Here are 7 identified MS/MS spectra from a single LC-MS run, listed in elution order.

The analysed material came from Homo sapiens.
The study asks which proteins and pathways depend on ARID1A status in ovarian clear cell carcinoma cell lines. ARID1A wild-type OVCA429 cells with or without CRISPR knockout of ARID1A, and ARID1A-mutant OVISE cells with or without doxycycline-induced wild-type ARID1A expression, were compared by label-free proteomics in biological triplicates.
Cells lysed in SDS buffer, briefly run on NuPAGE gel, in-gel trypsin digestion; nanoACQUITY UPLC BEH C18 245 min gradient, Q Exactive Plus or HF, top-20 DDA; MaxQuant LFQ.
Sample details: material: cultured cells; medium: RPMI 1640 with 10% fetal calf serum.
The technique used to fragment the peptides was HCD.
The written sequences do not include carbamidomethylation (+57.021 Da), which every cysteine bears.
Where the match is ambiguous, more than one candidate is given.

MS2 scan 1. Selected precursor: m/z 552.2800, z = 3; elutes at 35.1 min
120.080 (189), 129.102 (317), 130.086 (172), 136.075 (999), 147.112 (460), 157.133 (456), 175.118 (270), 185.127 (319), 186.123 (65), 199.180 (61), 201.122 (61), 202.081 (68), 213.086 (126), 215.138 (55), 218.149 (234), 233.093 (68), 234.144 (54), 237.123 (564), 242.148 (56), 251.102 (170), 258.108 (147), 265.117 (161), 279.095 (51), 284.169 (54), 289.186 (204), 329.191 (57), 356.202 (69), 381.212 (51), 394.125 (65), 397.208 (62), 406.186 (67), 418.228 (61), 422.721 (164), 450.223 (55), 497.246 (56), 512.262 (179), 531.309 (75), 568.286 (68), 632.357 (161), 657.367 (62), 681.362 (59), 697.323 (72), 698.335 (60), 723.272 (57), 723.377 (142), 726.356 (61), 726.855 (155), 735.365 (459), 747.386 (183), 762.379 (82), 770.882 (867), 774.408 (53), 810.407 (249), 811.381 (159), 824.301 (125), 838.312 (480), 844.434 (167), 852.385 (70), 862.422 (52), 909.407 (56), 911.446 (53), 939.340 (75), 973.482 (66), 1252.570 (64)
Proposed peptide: IAQRPDEPDTLEAAK isolated at M+1
How sure: 90%
Monoisotopic mass: 1652.8370 Da; Residues the ladder does not order: Q3-D6
Labelled peaks: y14++ = 770.882 | y1+ = 147.112 | y13++ = 735.365 | a2+ = 157.133 | b2+ = 185.127 | y1-H2O+ = 129.102 | b7+ = 810.407 | y2+ = 218.149 | y3+ = 289.186 | y7+ = 747.386 | y1-NH3+ = 130.086 | y8+ = 844.434 | y8++ = 422.721 | y6+ = 632.357 | y13-NH3++ = 726.855 | int PD = 213.086 | y5+ = 531.309 | int AQR = 356.202 | y9+ = 973.482 | y2-NH3+ = 201.122 | y4+ = 418.228 | y13-H2O++ = 726.356 | b6+ = 681.362 | int QRPD = 497.246 | int TL = 215.138

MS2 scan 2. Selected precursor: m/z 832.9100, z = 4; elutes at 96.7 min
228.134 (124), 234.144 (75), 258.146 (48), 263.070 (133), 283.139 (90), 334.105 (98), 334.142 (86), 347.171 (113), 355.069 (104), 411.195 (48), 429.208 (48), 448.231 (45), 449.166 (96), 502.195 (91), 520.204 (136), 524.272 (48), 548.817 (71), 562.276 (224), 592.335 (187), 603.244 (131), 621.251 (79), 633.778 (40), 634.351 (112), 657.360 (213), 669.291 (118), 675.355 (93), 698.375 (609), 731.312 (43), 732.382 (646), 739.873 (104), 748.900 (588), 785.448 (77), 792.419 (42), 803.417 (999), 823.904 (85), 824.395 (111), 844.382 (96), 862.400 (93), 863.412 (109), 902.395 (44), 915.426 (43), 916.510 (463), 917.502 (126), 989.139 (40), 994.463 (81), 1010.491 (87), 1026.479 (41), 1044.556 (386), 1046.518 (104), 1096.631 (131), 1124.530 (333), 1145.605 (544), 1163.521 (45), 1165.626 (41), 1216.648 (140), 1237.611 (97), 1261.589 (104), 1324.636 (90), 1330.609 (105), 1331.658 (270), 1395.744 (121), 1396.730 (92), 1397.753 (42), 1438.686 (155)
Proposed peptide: VVSVPCFYTDAERRSVMDATQIAGLNCLR
How sure: 90%
Monoisotopic mass: 3327.6162 Da; Residues the ladder does not order: V1-M17, C27-R29
Labelled peaks: y7+ = 803.417 | y6+ = 732.382 | y10+ = 1145.605 | y8+ = 916.510 | y9+ = 1044.556 | y12+ = 1331.658 | y4+ = 562.276 | y11+ = 1216.648 | y5+ = 675.355 | y3+ = 448.231

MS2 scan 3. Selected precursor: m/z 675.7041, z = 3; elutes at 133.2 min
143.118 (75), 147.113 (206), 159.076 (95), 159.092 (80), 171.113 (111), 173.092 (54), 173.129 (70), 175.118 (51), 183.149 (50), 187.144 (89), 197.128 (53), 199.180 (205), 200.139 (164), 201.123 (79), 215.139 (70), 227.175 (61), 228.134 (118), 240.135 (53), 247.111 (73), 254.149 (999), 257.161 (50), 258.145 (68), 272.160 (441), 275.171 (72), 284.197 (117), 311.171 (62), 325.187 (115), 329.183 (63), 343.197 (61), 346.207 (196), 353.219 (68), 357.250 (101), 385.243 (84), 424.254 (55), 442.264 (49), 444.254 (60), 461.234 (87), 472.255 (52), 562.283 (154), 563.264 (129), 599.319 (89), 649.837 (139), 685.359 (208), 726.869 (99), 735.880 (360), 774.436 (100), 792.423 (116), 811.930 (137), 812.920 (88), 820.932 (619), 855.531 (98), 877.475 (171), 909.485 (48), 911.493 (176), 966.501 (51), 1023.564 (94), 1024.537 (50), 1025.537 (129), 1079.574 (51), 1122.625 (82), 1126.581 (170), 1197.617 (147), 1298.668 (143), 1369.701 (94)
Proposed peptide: ASLIGLTATATNHVLTDAQK
How sure: 99%
Monoisotopic mass: 2024.0902 Da; Residues the ladder does not order: A1-S2, V14-L15
Labelled peaks: b3-H2O+ = 254.149 | y16++ = 820.932 | b3+ = 272.160 | y14++ = 735.880 | y13++ = 685.359 | y1+ = 147.113 | int LI-CO = 199.180 | y3+ = 346.207 | y8+ = 911.493 | y17++ = 877.475 | y10+ = 1126.581 | y5+ = 562.283 | y11+ = 1197.617 | y12+ = 1298.668 | y12++ = 649.837 | y16-H2O++ = 811.930 | y9+ = 1025.537 | int LIG = 284.197 | y15++ = 792.423 | int IG = 171.113 | a4+ = 357.250 | y7+ = 774.436 | y14-H2O++ = 726.869 | b2+ = 159.076 | y13+ = 1369.701 | int LT-CO = 187.144 | y11++ = 599.319 | y4+ = 461.234 | b4+ = 385.243 | int SL = 201.123 | int IG-CO = 143.118 | y2+ = 275.171 | int SL-CO = 173.129 | int LT = 215.139 | y2-NH3+ = 258.145 | y3-NH3+ = 329.183 | int LI = 227.175 | int GLTA = 343.197 | b5-H2O+ = 424.254 | int TA = 173.092 | int LT-H2O = 197.128 | y2-H2O+ = 257.161 | b5+ = 442.264

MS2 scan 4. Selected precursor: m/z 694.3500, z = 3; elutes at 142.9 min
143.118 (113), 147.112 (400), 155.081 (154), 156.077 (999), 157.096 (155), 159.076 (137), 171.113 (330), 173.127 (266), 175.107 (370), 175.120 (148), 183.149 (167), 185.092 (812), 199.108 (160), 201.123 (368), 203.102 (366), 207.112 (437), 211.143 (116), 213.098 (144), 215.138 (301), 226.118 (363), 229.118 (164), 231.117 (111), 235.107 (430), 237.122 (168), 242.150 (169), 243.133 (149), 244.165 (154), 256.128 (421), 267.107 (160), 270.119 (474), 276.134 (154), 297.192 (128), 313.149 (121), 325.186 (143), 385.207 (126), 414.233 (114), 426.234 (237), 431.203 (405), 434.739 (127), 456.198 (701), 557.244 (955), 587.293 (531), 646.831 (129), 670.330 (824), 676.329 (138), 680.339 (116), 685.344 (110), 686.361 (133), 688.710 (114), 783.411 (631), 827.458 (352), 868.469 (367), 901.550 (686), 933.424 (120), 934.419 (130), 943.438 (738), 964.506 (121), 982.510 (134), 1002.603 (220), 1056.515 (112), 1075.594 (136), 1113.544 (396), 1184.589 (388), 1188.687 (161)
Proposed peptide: N(deam)HWKKTTAGLCLLTWGGH
How sure: 95%
Monoisotopic mass: 2080.0313 Da; Residues the ladder does not order: N1-T7
Labelled peaks: y1+ = 156.077 | y5+ = 557.244 | y6+ = 670.330 | y8+ = 943.438 | y4+ = 456.198 | y7+ = 783.411 | y3+ = 270.119 | y10+ = 1113.544 | y11+ = 1184.589 | int AGL = 242.150 | y2+ = 213.098 | y9+ = 1056.515
Likely also present: GPAVGIDLGTTYSCVGVFQH, 3+, precursor 693.34. Ions: b2+ = 155.081 | b3+ = 226.118 | b4+ = 325.186 | y3+ = 431.203 | y5+ = 587.293 | y6+ = 686.361 | y8+ = 933.424 | b11+ = 982.510

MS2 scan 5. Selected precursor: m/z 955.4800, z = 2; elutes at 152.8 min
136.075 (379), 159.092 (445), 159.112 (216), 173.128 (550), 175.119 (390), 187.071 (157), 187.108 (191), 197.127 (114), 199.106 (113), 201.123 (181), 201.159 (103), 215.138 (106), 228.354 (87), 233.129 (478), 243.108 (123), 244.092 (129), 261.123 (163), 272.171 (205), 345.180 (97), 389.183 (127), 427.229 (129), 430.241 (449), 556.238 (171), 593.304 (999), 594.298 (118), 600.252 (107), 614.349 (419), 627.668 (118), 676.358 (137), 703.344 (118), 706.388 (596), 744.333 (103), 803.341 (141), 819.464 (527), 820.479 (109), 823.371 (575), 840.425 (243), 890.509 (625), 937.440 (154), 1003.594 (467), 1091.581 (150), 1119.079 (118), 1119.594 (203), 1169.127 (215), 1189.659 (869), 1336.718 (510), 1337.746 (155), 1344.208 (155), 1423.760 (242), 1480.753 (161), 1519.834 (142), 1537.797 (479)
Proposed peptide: (carb)-ISEGGSFGELALIYGTPR
How sure: 90%
Monoisotopic mass: 1908.9581 Da; Residues the ladder does not order: I1-E3, G8-E9, G15-T16
Labelled peaks: y5+ = 593.304 | y11+ = 1189.659 | y8+ = 890.509 | y6+ = 706.388 | y7+ = 819.464 | y12+ = 1336.718 | y15+ = 1537.797 | y9+ = 1003.594 | y4+ = 430.241 | y1+ = 175.119 | imm. Y = 136.075 | y13+ = 1423.760 | y2+ = 272.171 | b6-H2O+ = 556.238 | int EG = 187.071 | int EGG = 244.092 | int TP = 199.106 | a3+ = 345.180

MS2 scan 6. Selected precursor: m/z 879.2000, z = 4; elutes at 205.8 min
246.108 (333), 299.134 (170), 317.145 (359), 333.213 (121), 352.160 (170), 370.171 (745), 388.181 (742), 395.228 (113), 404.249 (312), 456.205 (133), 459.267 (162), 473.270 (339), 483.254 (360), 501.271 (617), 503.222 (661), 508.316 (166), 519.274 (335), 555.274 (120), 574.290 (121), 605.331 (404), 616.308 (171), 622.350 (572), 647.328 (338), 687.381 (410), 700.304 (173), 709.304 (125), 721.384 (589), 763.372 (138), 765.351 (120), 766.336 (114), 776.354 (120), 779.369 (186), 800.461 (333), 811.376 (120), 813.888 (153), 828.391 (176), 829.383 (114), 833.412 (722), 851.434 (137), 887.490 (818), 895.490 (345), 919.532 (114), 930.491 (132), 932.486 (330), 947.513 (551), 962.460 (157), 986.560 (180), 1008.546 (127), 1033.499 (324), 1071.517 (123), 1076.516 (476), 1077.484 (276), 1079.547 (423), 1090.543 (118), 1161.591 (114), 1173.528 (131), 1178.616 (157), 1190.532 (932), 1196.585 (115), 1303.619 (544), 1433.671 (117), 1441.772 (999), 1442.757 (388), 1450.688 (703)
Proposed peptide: SSAAALPSPILNPDIPYNQLFINNEWQDAVSK isolated at M+1
How sure: 85%
Monoisotopic mass: 3511.7623 Da; Residues the ladder does not order: S1-A3, P7-I10, L11-I15, P16-L20, V30-K32
Labelled peaks: y10+ = 1190.532 | b5-H2O+ = 370.171 | b5+ = 388.181 | y7+ = 833.412 | y12+ = 1450.688 | int PYNQ = 503.222 | b6+ = 501.271 | int PSPILN = 622.350 | y11+ = 1303.619 | y9+ = 1076.516 | b6-H2O+ = 483.254 | b4+ = 317.145 | b10+ = 895.490 | a6+ = 473.270 | y6+ = 647.328 | y5+ = 519.274 | b3+ = 246.108 | y17++ = 1033.499 | y4+ = 404.249 | int PYNQL = 616.308 | b4-H2O+ = 299.134 | y8+ = 962.460 | int PYNQLF = 763.372 | y10-NH3+ = 1173.528 | y3+ = 333.213 | y12-NH3+ = 1433.671 | int LPSP = 395.228

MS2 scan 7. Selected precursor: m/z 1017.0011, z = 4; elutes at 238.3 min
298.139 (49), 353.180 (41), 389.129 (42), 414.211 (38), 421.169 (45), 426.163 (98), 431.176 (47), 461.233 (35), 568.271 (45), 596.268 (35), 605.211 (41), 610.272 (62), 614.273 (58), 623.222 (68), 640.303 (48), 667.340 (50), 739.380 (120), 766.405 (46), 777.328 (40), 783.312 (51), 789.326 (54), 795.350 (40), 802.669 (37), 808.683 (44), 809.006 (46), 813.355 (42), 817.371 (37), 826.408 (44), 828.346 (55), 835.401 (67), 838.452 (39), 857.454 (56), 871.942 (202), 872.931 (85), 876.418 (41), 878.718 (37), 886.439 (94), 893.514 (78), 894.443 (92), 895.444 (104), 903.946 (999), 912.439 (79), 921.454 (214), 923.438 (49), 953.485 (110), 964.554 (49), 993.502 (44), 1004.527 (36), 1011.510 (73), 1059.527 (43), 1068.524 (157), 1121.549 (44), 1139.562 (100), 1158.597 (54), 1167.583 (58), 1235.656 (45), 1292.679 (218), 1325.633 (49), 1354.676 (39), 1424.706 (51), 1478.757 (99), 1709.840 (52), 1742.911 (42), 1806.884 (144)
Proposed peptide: GSTPEAAAQVVQWVSFADSDIVPPASTWVFPTLGIM(ox)HH
How sure: 90%
Monoisotopic mass: 4063.9778 Da; Residues the ladder does not order: G1-A7, A8-V10, S15-I21, P24-W28, P31-L33, G34-H38
Labelled peaks: y16++ = 903.946 | y8+ = 921.454 | y16-CH4SO++ = 871.942 | y9+ = 1068.524 | y16+ = 1806.884 | y17++ = 953.485 | b12+ = 1139.562 | b10+ = 912.439 | b11+ = 1011.510 | y5+ = 610.272 | y10+ = 1167.583 | b7+ = 614.273 | y8-CH4SO+ = 857.454 | y15+ = 1709.840 | b14+ = 1424.706 | int PEA = 298.139 | b13+ = 1325.633 | int PPASTW = 640.303 | int DSDI = 431.176 | int PEAAAQ = 568.271 | int SFAD = 421.169 | b12-H2O+ = 1121.549 | b11-H2O+ = 993.502 | int ADSD = 389.129 | int PPAS = 353.180 | b9-H2O+ = 795.350 | int VQW = 414.211 | y9-CH4SO+ = 1004.527 | b7-H2O+ = 596.268 | y8++ = 461.233